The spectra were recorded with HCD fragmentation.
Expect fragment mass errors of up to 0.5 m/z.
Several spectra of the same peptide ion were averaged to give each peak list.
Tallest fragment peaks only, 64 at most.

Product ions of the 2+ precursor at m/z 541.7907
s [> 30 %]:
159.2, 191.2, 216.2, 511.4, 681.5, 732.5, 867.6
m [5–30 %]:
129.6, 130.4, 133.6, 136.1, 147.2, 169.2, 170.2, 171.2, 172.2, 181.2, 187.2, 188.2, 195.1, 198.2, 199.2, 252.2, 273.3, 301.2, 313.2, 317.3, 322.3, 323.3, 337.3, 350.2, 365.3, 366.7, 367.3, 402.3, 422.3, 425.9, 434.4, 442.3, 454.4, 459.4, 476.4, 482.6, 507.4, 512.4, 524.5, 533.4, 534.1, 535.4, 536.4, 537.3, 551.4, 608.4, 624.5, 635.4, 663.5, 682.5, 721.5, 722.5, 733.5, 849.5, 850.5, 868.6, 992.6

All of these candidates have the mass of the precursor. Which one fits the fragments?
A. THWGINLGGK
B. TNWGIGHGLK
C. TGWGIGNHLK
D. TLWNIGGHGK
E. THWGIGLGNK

B: TNWGIGHGLK. Totals of matched b and y ions: 4 for A, 11 for B, 5 for C, 4 for D and 4 for E.

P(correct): 99%
Peak labels: {"147.2": "y1 +K", "317.3": "y3 +GL", "454.4": "y4 +H", "511.4": "y5 +G", "624.5": "y6 +I", "681.5": "y7 +G", "867.6": "y8 +W", "434.4": "y8++", "216.2": "b2 +TN", "402.3": "b3 +W", "459.4": "b4 +G", "663.5": "y7-H2O", "849.5": "y8-H2O", "198.2": "b2-H2O", "199.2": "b2-NH3", "442.3": "b4-NH3", "159.2": "imm(W)", "512.4": "y5 iso1", "682.5": "y7 iso1", "868.6": "y8 iso1"}